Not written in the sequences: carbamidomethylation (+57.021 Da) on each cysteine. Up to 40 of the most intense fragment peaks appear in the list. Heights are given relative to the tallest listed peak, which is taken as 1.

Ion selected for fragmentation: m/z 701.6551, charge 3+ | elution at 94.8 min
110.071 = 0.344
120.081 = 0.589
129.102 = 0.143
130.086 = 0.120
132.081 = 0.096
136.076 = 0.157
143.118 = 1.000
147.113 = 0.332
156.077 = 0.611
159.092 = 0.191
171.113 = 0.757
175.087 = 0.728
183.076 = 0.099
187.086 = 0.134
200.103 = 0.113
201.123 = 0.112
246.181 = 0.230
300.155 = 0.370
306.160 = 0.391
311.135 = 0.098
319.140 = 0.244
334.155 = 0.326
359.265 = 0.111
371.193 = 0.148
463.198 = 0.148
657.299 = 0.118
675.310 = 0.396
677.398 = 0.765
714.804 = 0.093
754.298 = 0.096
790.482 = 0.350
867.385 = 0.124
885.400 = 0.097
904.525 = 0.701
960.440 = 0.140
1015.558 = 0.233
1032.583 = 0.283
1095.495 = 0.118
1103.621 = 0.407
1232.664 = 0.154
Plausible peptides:
1. FWEVISDEHGIDPTGTYH, highly likely
Modifications: none | Formula: C96H131N23O31 | Theoretical neutral mass: 2101.9381 Da | Error: +2.5 ppm | Matched intensity: 32% | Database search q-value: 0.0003 | Precursor neutral mass: 2101.943 Da
Ion assignments:
110.071 = 0.344 = H immonium
120.081 = 0.589 = F immonium
129.102 = 0.143 = n/a
130.086 = 0.120 = n/a
132.081 = 0.096 = n/a
136.076 = 0.157 = Y immonium
143.118 = 1.000 = n/a
147.113 = 0.332 = n/a
156.077 = 0.611 = y1
159.092 = 0.191 = W immonium
171.113 = 0.757 = n/a
175.087 = 0.728 = n/a
183.076 = 0.099 = n/a
187.086 = 0.134 = n/a
200.103 = 0.113 = n/a
201.123 = 0.112 = n/a
246.181 = 0.230 = n/a
300.155 = 0.370 = n/a
306.160 = 0.391 = a2
311.135 = 0.098 = n/a
319.140 = 0.244 = y2
334.155 = 0.326 = b2
359.265 = 0.111 = n/a
371.193 = 0.148 = n/a
463.198 = 0.148 = b3
657.299 = 0.118 = n/a
675.310 = 0.396 = y6
677.398 = 0.765 = n/a
714.804 = 0.093 = y13^2
754.298 = 0.096 = n/a
790.482 = 0.350 = n/a
867.385 = 0.124 = n/a
885.400 = 0.097 = y16^2
904.525 = 0.701 = n/a
960.440 = 0.140 = y9
1015.558 = 0.233 = n/a
1032.583 = 0.283 = n/a
1095.495 = 0.118 = n/a
1103.621 = 0.407 = n/a
1232.664 = 0.154 = n/a

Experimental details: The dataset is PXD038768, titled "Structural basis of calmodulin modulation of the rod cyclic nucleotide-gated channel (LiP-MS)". The sample originates from Bos taurus. Sample conditions: material: rod outer segment membranes. Peptides were produced with trypsin as the protease. The spectra come from Orbitrap Exploris 480, and fragmentation was by HCD.